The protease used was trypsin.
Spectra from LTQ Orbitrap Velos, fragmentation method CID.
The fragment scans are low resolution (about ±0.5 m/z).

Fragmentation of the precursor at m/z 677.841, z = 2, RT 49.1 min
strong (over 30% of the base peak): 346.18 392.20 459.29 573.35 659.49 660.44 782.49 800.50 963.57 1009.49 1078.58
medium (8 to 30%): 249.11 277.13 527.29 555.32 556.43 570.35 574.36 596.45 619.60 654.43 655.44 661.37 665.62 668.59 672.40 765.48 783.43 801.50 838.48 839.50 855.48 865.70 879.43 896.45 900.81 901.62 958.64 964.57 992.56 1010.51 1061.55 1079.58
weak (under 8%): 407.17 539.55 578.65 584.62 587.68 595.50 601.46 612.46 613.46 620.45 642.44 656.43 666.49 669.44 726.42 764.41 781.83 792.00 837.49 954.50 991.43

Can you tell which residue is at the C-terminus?
R, arginine.

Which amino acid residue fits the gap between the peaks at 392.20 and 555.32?
The separation is 163.12, consistent with tyrosine (Y) at residue mass 163.06.

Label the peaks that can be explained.
346.18 is y3 | 459.29 is y4 | 573.35 is y5 | 672.40 is y6 | 800.50 is y7 | 963.57 is y8 | 1078.58 is y9 | 596.45 is y10^2 | 277.13 is b2 | 392.20 is b3 | 555.32 is b4 | 782.49 is b6 | 896.45 is b7 | 1009.49 is b8 | 654.43 is y6-18 | 1061.55 is y9-17 | 764.41 is b6-18 | 879.43 is b7-17 | 991.43 is b8-18 | 992.56 is b8-17 | 249.11 is a2 | 527.29 is a4 | 574.36 is y5+i | 801.50 is y7+i | 964.57 is y8+i | 1010.51 is b8+i | 1079.58 is y9+i

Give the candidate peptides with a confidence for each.
YLDYQVNIGNR
Reliability: 99%